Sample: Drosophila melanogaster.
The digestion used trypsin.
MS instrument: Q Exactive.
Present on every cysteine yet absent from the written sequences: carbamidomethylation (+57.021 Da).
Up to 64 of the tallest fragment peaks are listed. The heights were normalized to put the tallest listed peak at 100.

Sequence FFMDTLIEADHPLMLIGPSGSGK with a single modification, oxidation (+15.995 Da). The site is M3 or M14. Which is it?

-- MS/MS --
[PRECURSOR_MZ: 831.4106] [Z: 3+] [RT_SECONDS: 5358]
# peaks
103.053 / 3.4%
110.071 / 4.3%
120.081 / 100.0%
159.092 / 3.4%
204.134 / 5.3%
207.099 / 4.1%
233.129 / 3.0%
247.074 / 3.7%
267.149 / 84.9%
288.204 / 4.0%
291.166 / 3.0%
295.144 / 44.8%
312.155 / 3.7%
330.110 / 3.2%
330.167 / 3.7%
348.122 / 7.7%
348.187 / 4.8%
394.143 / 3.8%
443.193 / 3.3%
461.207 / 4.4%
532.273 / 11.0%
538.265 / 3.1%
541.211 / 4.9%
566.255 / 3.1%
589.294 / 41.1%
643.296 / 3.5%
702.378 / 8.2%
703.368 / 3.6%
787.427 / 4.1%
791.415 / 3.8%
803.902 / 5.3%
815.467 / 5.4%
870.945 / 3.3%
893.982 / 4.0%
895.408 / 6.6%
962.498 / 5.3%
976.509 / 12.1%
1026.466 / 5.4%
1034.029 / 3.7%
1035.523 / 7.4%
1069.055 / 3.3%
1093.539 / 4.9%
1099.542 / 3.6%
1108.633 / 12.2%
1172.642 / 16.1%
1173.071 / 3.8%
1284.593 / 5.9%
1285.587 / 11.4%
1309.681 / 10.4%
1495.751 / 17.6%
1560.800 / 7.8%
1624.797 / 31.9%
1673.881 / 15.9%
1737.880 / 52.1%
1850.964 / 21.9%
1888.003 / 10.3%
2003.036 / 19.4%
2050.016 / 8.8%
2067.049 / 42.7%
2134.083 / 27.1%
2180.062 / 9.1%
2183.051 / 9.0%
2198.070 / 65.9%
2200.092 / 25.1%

It sits on M14: FFMDTLIEADHPLM(ox)LIGPSGSGK. y16 at 1624.797, y17 at 1737.880 and y20 at 2067.049 will fit M14 but will not fit M3.

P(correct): 99%
Peaks accounted for:
120.081 → Imm-F
267.149 → a2
2198.070 → y21
1737.880 → y17
295.144 → b2
2067.049 → y20
589.294 → y7
1624.797 → y16
2134.083 → y21-CH4SO
1850.964 → y18
2003.036 → y20-CH4SO
1495.751 → y15
1172.642 → y12
1673.881 → y17-CH4SO
1108.633 → y12-CH4SO
976.509 → y19++
532.273 → y6
1309.681 → y13
1888.003 → y19-CH4SO
2180.062 → y21-H2O
2050.016 → y20-NH3
702.378 → y8
1560.800 → y16-CH4SO
348.122 → int. MDT
815.467 → y9
204.134 → y2
803.902 → y16-H2O++
962.498 → y10
541.211 → b4
348.187 → y4
461.207 → int. MDTL
110.071 → Imm-H
1173.071 → y22++
394.143 → int. FMD
1034.029 → y20++
312.155 → int. DTL-H2O
330.167 → int. DTL
247.074 → int. MD
1099.542 → y21++
330.110 → int. MDT-H2O
291.166 → y3